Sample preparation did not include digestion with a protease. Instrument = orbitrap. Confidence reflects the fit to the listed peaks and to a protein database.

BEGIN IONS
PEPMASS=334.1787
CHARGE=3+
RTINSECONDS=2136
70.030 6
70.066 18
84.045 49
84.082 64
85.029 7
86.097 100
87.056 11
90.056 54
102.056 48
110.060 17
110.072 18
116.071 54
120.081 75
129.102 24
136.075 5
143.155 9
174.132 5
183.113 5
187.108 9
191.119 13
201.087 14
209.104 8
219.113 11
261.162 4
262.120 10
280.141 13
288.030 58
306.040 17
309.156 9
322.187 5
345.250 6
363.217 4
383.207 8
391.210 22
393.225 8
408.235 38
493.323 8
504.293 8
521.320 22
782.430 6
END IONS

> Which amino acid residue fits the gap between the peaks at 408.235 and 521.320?
Measured gap 113.085 versus residue mass 113.084: a match to leucine or isoleucine (L/I).

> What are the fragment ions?
86.097	imm(L/I)
120.081	imm(F)
84.082	imm(K-NH3)
90.056	y1
84.045	imm(E-H2O)
102.056	imm(E)
408.235	b4
521.320	b5
391.210	b4-NH3
110.072	imm(H)
201.087	y2-H2O
280.141	int. AAH
87.056	imm(N)
262.120	int. FN
493.323	a5
504.293	b5-NH3
209.104	int. AH
393.225	int. AAHI
383.207	b7-NH3(2+)
782.430	b7
322.187	int. AHI
183.113	b2-NH3
261.162	b5(2+)

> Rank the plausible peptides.
KAAHIFNEA
How sure: 0.98

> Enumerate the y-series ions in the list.
y1.

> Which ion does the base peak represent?
m/z: 86.097 | Ion: imm(L/I) | Description: the immonium ion of leucine or isoleucine

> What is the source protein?
Unconventional myosin-Ib (MYO1B, O43795), residues 602 to 610.